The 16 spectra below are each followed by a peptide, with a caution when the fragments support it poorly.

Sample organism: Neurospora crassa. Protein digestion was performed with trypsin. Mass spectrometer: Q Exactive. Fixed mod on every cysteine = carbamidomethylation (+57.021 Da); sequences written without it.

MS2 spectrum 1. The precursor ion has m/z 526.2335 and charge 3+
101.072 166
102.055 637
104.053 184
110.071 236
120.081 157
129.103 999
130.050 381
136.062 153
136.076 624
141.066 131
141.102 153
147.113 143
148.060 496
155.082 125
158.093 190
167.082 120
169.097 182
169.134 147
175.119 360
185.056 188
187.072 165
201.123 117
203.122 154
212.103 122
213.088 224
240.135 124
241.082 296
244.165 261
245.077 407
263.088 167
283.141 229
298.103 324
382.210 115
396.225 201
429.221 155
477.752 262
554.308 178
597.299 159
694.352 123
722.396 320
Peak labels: 148.06 (y1), 263.09 (y2), 130.05 (y1-H2O), 245.08 (y2-H2O), 396.23 (b4-H2O), 101.07 (imm Q), 102.06 (imm E)
Likeliest peptide: IAQTVIEADEEDDE, 60%

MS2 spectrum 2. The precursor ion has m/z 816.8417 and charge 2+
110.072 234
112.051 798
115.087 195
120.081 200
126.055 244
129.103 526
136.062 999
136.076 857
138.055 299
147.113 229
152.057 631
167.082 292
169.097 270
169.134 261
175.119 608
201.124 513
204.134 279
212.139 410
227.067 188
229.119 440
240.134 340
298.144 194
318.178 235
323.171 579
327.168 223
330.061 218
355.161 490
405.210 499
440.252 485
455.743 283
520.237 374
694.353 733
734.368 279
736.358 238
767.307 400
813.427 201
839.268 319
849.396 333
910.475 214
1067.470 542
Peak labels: 147.11 (y1), 204.13 (y2), 318.18 (y3), 405.21 (y4), 520.24 (y5), 734.37 (y7), 849.40 (y8), 1067.47 (y10), 767.31 (y14(2+)), 229.12 (b2), 129.10 (y1-H2O), 298.14 (b3-H3PO4), 355.16 (b4-H3PO4), 201.12 (a2)
Likeliest peptide: VES(+79.97)GISMDTLDSNGK, 99%

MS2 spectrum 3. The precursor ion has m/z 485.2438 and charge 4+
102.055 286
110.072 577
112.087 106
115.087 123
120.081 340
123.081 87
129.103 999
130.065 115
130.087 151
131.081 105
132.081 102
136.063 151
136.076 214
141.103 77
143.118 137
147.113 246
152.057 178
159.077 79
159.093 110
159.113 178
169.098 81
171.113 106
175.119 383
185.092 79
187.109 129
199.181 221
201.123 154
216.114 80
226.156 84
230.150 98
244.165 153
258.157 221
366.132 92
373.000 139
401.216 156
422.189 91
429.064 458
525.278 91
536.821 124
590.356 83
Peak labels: 147.11 (y1), 244.17 (y2), 525.28 (y9(2+)), 129.10 (y1-H2O), 130.09 (y1-NH3), 226.16 (y2-H2O), 102.06 (imm E)
Likeliest peptide: KSDVSEAATPSSKKPT(+79.97)PK, 35% / KSDVSEAAT(+79.97)PSSKKPTPK, 10% / KSDVSEAATPS(+79.97)SKKPTPK, 5% / KSDVSEAATPSS(+79.97)KKPTPK, 5%

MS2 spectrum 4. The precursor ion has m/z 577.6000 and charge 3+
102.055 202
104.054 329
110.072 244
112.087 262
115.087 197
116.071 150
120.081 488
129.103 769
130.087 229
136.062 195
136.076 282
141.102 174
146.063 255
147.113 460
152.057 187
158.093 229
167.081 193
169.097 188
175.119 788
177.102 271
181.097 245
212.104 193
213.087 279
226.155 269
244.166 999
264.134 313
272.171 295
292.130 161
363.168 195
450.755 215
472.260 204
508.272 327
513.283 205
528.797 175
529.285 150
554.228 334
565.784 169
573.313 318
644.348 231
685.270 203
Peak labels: 175.12 (y1), 573.31 (y6), 644.35 (y7), 158.09 (y1-NH3), 112.09 (imm R-NH3), 136.08 (imm Y)
Likeliest peptide: SRSYST(+79.97)PDIAGQAAAR, 25% / SRSYS(+79.97)TPDIAGQAAAR, 10% / S(+79.97)RSYSTPDIAGQAAAR, 10% / SRSY(+79.97)STPDIAGQAAAR, 5%

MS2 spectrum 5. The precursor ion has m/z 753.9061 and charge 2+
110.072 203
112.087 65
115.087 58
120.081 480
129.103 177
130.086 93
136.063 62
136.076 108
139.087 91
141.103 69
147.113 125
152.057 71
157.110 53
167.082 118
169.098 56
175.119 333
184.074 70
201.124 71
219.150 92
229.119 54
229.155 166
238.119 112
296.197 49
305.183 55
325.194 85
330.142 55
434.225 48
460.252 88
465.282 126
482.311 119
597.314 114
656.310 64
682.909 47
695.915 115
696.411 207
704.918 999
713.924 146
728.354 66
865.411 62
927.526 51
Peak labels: 175.12 (y1), 482.31 (y4), 157.11 (y1-H2O), 465.28 (y4-NH3), 325.19 (b3-H3PO4), 927.53 (b9-H3PO4), 704.92 (prec-H3PO4(2+)), 112.09 (imm R-NH3)
Likeliest peptide: RVS(+79.97)SITSTIPPLR, 40% / RVSS(+79.97)ITSTIPPLR, 15% / RVSSITS(+79.97)TIPPLR, 15% / RVSSIT(+79.97)STIPPLR, 10%

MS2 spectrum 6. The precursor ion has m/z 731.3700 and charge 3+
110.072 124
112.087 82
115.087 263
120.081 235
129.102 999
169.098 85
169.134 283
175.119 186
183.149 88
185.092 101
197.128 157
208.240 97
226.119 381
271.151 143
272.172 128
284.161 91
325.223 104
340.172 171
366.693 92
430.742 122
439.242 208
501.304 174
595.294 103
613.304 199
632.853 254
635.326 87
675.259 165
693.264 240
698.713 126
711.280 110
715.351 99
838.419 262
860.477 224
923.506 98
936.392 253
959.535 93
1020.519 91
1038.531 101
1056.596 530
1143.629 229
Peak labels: 175.12 (y1), 635.33 (y5), 366.69 (y6(2+)), 860.48 (y7), 430.74 (y7(2+)), 959.54 (y8), 1056.60 (y9), 1143.63 (y10), 271.15 (b2), 711.28 (b6), 936.39 (b8), 715.35 (y6-NH3), 340.17 (b3-H3PO4), 439.24 (b4-H3PO4), 613.30 (b6-H3PO4), 693.26 (b6-H2O), 838.42 (b8-H3PO4), 1038.53 (b10-H3PO4), 698.71 (prec-H3PO4(3+)), 169.10 (internal PA), 169.13 (internal PV-CO), 185.09 (internal SP), 197.13 (internal PV), 226.12 (internal PQ), 284.16 (internal SPV), 325.22 (internal PVK), 112.09 (imm R-NH3), 120.08 (imm F)
Likeliest peptide: RNS(+79.97)VSSPQISPVKPAFQNR, 90% / RNSVSS(+79.97)PQISPVKPAFQNR, 5%

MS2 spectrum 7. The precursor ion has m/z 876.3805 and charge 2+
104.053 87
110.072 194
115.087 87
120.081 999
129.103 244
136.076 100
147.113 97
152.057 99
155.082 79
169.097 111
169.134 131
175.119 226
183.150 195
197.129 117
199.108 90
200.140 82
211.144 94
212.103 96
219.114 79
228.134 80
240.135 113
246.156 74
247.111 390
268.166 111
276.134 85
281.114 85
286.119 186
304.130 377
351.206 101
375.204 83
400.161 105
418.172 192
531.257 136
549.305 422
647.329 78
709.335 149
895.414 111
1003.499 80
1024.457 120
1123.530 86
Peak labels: 147.11 (y1), 351.21 (y3), 549.31 (y5), 709.34 (y6), 895.41 (y7), 1024.46 (y8), 1123.53 (y9), 129.10 (y1-H2O), 304.13 (b3-H3PO4), 418.17 (b4-H3PO4), 531.26 (b5-H3PO4), 199.11 (internal PT), 200.14 (internal NL-CO), 228.13 (internal NL), 375.20 (internal FNL), 120.08 (imm F)
Likeliest peptide: S(+79.97)SFNLVEWCPTGFK, 60% / SS(+79.97)FNLVEWCPTGFK, 35%

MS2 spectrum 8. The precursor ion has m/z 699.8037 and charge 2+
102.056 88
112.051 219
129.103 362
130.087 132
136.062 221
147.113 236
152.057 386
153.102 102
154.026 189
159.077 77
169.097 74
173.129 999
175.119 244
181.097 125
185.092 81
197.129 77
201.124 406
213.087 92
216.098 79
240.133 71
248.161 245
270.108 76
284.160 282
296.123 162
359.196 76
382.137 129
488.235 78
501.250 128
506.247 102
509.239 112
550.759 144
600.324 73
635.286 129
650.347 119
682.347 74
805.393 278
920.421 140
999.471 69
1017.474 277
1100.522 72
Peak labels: 147.11 (y1), 248.16 (y2), 506.25 (y4), 635.29 (y5), 805.39 (y7), 920.42 (y8), 1017.47 (y9), 509.24 (y9(2+)), 201.12 (b2), 382.14 (b3), 129.10 (y1-H2O), 130.09 (y1-NH3), 359.20 (y3-H2O), 488.24 (y4-H2O), 999.47 (y9-H2O), 1100.52 (y10-H3PO4), 550.76 (y10-H3PO4(2+)), 284.16 (b3-H3PO4), 173.13 (a2), 185.09 (internal PD-CO), 213.09 (internal PD), 270.11 (internal PDG), 102.06 (imm E)
Likeliest peptide: SLT(+79.97)PDGLEEETK, 99%

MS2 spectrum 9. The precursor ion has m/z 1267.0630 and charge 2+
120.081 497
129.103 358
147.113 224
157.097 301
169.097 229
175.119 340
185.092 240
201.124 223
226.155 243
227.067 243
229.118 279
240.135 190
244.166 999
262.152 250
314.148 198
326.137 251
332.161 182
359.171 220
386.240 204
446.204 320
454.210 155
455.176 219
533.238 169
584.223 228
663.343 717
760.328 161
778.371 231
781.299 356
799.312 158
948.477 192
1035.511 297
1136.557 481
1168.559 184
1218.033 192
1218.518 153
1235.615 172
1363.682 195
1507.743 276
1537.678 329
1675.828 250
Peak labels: 175.12 (y1), 262.15 (y2), 663.34 (y6), 778.37 (y7), 948.48 (y9), 1035.51 (y10), 1136.56 (y11), 1235.62 (y12), 1363.68 (y14), 1507.74 (y16), 1675.83 (y18), 185.09 (b2), 332.16 (b3), 446.20 (b4), 533.24 (b5), 314.15 (b3-H2O), 760.33 (b8-H3PO4), 157.10 (a2), 169.10 (internal PA), 201.12 (internal VT), 229.12 (internal LD), 359.17 (internal PFN), 120.08 (imm F)
Likeliest peptide: SPFNSSAS(+79.97)PAGSGAVTSGLDSSNLSR, 80% / SPFNSS(+79.97)ASPAGSGAVTSGLDSSNLSR, 15%

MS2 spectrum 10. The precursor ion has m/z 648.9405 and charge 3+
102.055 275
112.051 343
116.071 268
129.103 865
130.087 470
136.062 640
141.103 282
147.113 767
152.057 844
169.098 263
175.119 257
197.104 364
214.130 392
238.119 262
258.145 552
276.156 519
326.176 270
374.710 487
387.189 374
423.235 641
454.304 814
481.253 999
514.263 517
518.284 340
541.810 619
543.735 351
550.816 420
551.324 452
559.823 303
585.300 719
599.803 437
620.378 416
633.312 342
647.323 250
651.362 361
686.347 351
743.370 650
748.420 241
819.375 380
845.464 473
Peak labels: 147.11 (y1), 276.16 (y2), 518.28 (y4), 633.31 (y5), 819.38 (y7), 514.26 (b4), 585.30 (b5), 686.35 (b6), 743.37 (b7), 129.10 (y1-H2O), 130.09 (y1-NH3), 258.15 (y2-H2O), 387.19 (y3-H2O), 102.06 (imm E)
Likeliest peptide: IRDEATGTS(+79.97)DGEDLEEK, 65% / IRDEATGT(+79.97)SDGEDLEEK, 30%

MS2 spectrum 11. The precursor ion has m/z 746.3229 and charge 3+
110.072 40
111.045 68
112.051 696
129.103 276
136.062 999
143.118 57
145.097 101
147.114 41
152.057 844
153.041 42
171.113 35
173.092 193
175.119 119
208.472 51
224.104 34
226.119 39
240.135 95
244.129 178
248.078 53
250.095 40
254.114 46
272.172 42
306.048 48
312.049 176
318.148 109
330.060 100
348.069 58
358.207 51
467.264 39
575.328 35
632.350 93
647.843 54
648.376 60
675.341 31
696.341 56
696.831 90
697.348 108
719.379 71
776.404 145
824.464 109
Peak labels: 175.12 (y1), 575.33 (y6), 632.35 (y7), 719.38 (y8), 776.40 (y9), 240.14 (b2-H2O), 226.12 (b5-H2O(2+))
Likeliest peptide: EKGPGSTVS(+79.97)GSGS(+79.97)GLGSGGGGTKR, 10% / EKGPGSTVSGS(+79.97)GS(+79.97)GLGSGGGGTKR, 5% / EKGPGS(+79.97)TVSGSGS(+79.97)GLGSGGGGTKR, 5% / EKGPGSTVS(+79.97)GS(+79.97)GSGLGSGGGGTKR, 5%

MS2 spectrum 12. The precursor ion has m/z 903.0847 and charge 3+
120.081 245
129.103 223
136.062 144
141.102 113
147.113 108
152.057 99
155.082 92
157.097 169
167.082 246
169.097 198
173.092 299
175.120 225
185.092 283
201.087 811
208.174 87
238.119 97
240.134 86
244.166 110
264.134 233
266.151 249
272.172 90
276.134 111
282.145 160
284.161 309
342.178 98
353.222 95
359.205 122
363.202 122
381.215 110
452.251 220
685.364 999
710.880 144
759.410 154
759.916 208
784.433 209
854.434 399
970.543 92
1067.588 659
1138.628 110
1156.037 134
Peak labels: 175.12 (y1), 359.21 (y3), 685.36 (y7), 784.43 (y8), 970.54 (y10), 1067.59 (y11), 1138.63 (y12), 759.92 (y16(2+)), 201.09 (b2), 342.18 (y3-NH3), 173.09 (a2), 141.10 (internal AP-CO), 157.10 (internal PS-CO), 167.08 (internal PS-H2O), 169.10 (internal AP), 185.09 (internal PS), 240.13 (internal AAP), 264.13 (internal PPS-H2O), 266.15 (internal PSV-H2O), 276.13 (internal FQ), 282.15 (internal PPS), 284.16 (internal PSV), 381.22 (internal PPSV), 452.25 (internal PPSVA), 120.08 (imm F)
Likeliest peptide: EAFQT(+79.97)ADGASMPPSVAPSVVPSAAPSR, 50% / EAFQTADGAS(+79.97)MPPSVAPSVVPSAAPSR, 35%

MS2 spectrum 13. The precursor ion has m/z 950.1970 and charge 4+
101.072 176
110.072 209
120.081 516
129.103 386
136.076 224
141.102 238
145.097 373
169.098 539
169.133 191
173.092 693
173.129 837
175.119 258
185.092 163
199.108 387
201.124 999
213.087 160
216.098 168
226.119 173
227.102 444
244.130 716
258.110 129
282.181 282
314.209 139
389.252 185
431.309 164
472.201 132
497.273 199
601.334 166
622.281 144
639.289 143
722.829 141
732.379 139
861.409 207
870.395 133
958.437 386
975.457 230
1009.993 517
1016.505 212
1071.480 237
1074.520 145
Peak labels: 431.31 (y3), 1016.51 (y8), 722.83 (y12(2+)), 958.44 (y17(2+)), 639.29 (y17(3+)), 1071.48 (y19(2+)), 201.12 (b2), 314.21 (b3), 129.10 (y1-H2O), 622.28 (y10-NH3(2+)), 173.13 (a2), 226.12 (internal AAT-H2O), 244.13 (internal AAT), 282.18 (internal LPA), 497.27 (internal PALSQ), 101.07 (imm Q)
Likeliest peptide: SLLPALSQPVAATT(+79.97)PEPEPASTDSPDEPEEDDRKK, 30% / SLLPALS(+79.97)QPVAATTPEPEPASTDSPDEPEEDDRKK, 20% / SLLPALSQPVAAT(+79.97)TPEPEPASTDSPDEPEEDDRKK, 10%

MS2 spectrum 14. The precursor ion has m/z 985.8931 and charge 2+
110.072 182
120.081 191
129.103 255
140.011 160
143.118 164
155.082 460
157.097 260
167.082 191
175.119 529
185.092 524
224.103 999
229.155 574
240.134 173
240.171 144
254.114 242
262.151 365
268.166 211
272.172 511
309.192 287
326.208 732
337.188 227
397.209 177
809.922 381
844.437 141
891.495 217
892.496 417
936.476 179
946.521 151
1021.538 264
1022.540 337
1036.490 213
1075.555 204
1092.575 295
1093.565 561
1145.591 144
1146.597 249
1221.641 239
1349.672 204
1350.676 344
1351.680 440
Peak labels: 175.12 (y1), 262.15 (y2), 1036.49 (y9), 120.08 (imm F)
Likeliest peptide: SGSQGM(+15.99)S(+79.97)FGPPTSMFNSR, 45% / S(+79.97)GSQGM(+15.99)SFGPPTSMFNSR, 10% / SGS(+79.97)QGM(+15.99)SFGPPTSMFNSR, 5%

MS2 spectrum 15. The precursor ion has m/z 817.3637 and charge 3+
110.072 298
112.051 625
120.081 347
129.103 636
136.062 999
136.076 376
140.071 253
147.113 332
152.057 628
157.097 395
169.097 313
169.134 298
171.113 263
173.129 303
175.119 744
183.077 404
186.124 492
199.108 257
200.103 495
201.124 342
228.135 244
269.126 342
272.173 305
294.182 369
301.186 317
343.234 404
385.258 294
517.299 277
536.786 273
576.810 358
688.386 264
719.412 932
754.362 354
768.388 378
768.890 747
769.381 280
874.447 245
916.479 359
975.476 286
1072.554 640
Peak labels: 147.11 (y1), 343.23 (y3), 517.30 (y5), 874.45 (y8), 1072.55 (y10), 536.79 (y10(2+)), 129.10 (y1-H2O), 136.08 (imm Y)
Likeliest peptide: AGSGYAS(+79.97)PVT(+79.97)VDIPTEEVSSPVK, 30% / AGS(+79.97)GYAS(+79.97)PVTVDIPTEEVSSPVK, 15% / AGSGY(+79.97)AS(+79.97)PVTVDIPTEEVSSPVK, 10%

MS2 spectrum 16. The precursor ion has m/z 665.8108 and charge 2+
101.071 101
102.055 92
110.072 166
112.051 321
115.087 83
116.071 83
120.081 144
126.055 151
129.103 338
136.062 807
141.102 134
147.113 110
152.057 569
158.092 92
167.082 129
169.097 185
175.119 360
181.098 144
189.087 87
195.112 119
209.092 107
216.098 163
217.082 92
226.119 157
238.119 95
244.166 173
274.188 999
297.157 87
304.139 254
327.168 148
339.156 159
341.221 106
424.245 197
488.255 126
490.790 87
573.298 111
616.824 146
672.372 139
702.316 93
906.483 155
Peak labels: 175.12 (y1), 274.19 (y2), 573.30 (y5), 672.37 (y6), 906.48 (y8), 158.09 (y1-NH3), 488.26 (y9-H3PO4(2+)), 327.17 (b3-H3PO4), 102.06 (a1), 616.82 (prec-H3PO4(2+)), 110.07 (imm H)
Likeliest peptide: (+42.01)-SKS(+79.97)PHVSPDVR, 99%